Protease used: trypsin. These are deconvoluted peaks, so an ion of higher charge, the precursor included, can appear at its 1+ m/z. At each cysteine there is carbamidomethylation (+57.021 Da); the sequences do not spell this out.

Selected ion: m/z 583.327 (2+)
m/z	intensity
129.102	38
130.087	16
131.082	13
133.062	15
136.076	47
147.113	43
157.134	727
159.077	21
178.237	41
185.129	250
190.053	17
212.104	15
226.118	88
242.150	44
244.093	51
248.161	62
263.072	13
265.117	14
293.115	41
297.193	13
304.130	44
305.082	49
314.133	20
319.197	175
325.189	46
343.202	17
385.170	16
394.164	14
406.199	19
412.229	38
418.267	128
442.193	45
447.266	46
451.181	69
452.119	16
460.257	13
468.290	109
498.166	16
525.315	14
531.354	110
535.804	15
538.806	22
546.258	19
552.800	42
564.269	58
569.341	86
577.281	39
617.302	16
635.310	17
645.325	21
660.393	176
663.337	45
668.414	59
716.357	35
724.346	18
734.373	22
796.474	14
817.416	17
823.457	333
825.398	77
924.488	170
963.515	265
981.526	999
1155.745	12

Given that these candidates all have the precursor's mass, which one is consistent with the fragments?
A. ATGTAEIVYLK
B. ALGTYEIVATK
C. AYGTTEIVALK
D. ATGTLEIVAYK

The answer is B.

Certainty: 99%
Annotation:
129.102: y1-H2O
130.087: y1-NH3
131.082: int. GT-CO
136.076: Y immonium
147.113: y1
157.134: a2
159.077: int. GT
185.129: b2
242.150: b3
248.161: y2
265.117: int. TY
293.115: int. YE
319.197: y3
325.189: b4-H2O
343.202: b4
394.164: int. TYE
406.199: int. YEI
412.229: y7^2+
418.267: y4
451.181: int. GTYE
531.354: y5
538.806: y10-H2O^2+
635.310: b6
660.393: y6
823.457: y7
963.515: y9-H2O
981.526: y9